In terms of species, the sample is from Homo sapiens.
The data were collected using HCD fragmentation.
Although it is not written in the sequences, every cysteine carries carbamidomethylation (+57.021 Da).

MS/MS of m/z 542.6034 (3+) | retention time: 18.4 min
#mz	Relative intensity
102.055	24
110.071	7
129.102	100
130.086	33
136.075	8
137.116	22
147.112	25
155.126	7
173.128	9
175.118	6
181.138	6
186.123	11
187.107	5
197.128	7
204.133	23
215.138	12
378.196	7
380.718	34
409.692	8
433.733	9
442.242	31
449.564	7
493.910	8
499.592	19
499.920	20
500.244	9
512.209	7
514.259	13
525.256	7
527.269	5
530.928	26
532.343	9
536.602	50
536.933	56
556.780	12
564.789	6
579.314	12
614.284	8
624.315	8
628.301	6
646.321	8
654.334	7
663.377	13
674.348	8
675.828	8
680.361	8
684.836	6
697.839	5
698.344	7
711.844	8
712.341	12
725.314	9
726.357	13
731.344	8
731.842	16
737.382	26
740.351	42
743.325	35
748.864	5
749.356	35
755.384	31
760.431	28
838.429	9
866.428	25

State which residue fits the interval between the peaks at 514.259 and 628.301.
A gap of 114.042 fits asparagine (N), residue mass 114.043.

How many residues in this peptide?
Residue count: 13.

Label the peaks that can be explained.
147.112 y1, 204.133 y2, 654.334 y5, 755.384 y6, 378.196 y6^2, 442.242 y7^2, 556.780 y9^2, 614.284 y10^2, 499.592 y12^3, 514.259 b4, 628.301 b5, 743.325 b6, 564.789 b9^2, 646.321 b10^2, 711.844 b11^2, 740.351 b12^2, 129.102 y1-H2O, 130.086 y1-NH3, 186.123 y2-H2O, 187.107 y2-NH3, 433.733 y7-NH3^2, 725.314 b6-H2O, 731.344 b12-H2O^2, 731.842 b12-NH3^2, 102.055 a1, 215.138 a2, 536.602 prec-H2O^3, 536.933 prec-NH3^3, 136.075 immonium Y, 712.341 b11^2 iso1

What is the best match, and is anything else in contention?
ELRDNDKTRYMGK
Est. probability: 0.99